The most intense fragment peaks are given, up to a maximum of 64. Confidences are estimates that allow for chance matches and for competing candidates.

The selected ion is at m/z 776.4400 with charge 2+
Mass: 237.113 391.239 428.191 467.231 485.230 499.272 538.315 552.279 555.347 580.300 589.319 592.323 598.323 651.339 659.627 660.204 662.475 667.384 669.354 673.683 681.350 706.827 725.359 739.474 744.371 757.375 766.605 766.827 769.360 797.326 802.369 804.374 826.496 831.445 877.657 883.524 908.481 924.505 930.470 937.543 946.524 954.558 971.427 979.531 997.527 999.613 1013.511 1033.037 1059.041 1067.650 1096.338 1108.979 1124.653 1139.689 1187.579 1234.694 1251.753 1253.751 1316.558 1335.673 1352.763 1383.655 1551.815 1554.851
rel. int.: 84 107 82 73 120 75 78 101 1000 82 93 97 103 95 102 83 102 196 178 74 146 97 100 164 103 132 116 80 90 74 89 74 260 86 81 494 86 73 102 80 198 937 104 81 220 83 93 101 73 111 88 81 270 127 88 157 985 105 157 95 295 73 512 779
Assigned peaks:
555.347 → y5
739.474 → y7
826.496 → y8
883.524 → y9
954.558 → y10
1067.650 → y11
1124.653 → y12
485.230 → b5
598.323 → b6
669.354 → b7
997.527 → b11
538.315 → y5-17
937.543 → y10-17
1234.694 → y13-18
667.384 → y14-18^2
467.231 → b5-18
580.300 → b6-18
651.339 → b7-18
908.481 → b10-18
979.531 → b11-18
Interpretation: EAVQGIAGSLAPPLTK
Estimated confidence: 90%
Not ruled out: -
Modified residues: none; Chemical formula: C69H118N18O22; Calculated mass: 1550.8668 Da; Bond coverage: 7 of 15; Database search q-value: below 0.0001; Organism: Homo sapiens; Residues whose order the peaks leave open: E1-Q4, L10-A11, P12-K16

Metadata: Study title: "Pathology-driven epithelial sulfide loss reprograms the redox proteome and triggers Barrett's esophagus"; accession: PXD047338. The material is from Homo sapiens. The study examines protein persulfidation and total proteome changes in esophageal epithelium across healthy squamous, reflux-exposed (GERD) and metaplastic (Barrett's esophagus) tissue from patients. Experimental models altering hydrogen sulfide levels are also used. The sample: material: esophageal biopsy. Digestion enzyme: trypsin. Recorded on timsTOF Pro 2.